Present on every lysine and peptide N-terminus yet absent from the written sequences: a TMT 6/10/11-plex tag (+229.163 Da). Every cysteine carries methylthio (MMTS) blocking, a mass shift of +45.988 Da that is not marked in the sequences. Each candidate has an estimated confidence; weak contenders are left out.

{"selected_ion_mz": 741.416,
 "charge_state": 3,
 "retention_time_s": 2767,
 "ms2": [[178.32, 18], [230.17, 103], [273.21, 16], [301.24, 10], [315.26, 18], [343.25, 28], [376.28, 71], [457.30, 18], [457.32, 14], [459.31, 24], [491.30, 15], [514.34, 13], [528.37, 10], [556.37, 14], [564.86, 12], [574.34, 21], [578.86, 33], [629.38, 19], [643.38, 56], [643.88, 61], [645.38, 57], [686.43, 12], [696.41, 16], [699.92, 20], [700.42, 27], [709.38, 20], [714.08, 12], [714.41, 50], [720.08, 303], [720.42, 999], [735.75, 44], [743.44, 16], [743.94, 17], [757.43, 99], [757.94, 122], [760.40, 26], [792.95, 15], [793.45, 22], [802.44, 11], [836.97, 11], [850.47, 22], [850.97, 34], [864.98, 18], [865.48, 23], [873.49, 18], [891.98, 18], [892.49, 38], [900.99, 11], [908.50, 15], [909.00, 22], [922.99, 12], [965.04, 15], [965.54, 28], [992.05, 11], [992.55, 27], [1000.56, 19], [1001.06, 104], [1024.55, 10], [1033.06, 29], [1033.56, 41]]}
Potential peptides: {"LNVKNEELDAMMK": "90%"}
Mods: only the fixed ones
Theoretical neutral mass: 2221.2419 Da
Intensity explained: 26%
Bond coverage: 11 of 12
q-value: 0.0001
Measured neutral mass: 2221.226 Da
Order not shown by the fragments: none
Peak assignments:
230.17 → cleaved tag
315.26 → a1
343.25 → b1
376.28 → y1
457.30 → b2
457.32 → b4 2+
514.34 → b5 2+
528.37 → a3
556.37 → b3
578.86 → b6 2+
643.38 → b7 2+
643.88 → b7 2+ isotope
699.92 → b8 2+
700.42 → b8 2+ isotope
735.75 → prec-NH3 3+
757.43 → b9 2+
757.94 → b9 2+ isotope
792.95 → b10 2+
793.45 → b10 2+ isotope

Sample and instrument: The material is from Mus musculus. The sample: strain: C57BL/6J; material: quadriceps muscle; extract: TiO2 phosphopeptide enrichment (acetyl-lysine flow-through); sex: male; mixed groups: young, aged, aged + Corylin, pooled reference. The peptides come from proteins digested with trypsin. Spectra from Orbitrap Fusion Lumos.